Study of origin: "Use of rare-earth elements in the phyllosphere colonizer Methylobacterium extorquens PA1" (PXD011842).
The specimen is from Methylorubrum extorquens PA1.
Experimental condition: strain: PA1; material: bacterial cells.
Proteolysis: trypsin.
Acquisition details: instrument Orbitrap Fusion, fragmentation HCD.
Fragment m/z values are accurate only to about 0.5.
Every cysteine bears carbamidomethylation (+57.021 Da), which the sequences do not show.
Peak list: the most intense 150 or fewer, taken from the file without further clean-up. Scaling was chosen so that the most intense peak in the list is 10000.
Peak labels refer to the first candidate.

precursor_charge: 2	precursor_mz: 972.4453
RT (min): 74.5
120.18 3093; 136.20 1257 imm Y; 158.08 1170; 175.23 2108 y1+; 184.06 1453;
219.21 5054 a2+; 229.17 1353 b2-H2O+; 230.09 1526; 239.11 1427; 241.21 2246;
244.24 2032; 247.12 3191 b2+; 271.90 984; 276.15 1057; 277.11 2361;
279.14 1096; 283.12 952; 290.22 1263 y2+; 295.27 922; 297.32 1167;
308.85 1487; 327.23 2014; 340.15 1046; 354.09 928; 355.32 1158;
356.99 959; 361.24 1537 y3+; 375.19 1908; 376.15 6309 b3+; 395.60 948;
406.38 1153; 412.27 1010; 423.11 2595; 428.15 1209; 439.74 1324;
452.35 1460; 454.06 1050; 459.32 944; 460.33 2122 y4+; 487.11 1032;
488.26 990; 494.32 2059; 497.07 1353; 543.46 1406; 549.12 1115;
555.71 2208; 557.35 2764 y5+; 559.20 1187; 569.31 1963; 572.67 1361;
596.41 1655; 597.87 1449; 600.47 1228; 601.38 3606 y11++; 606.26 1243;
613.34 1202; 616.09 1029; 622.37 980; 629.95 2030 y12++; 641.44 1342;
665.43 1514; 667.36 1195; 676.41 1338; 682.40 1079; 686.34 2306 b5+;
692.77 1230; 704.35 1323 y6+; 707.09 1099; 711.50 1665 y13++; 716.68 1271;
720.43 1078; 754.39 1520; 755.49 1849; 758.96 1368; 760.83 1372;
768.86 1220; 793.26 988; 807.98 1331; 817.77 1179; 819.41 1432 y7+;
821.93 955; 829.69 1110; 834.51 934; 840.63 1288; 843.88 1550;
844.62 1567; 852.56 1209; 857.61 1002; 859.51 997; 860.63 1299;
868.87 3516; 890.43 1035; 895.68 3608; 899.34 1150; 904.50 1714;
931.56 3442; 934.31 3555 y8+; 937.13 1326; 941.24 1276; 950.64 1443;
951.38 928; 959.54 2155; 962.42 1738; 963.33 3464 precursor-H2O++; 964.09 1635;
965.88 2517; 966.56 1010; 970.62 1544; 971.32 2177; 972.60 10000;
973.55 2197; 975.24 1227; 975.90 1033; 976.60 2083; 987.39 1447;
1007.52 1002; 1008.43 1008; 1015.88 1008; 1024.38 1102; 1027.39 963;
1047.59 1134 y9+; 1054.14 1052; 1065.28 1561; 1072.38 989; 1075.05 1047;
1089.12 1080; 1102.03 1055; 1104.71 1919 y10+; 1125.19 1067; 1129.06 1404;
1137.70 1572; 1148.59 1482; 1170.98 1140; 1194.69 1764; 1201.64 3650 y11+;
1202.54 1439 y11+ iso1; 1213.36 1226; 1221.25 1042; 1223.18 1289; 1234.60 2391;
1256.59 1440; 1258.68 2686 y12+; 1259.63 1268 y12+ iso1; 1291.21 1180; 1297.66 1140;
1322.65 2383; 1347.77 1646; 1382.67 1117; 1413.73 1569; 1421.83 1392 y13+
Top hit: FVEFYGPGLDDM[Oxidation]PVADR [99%]
Backbone bonds with an ion: 15 of 16
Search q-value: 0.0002
Observed mass: 1942.876 Da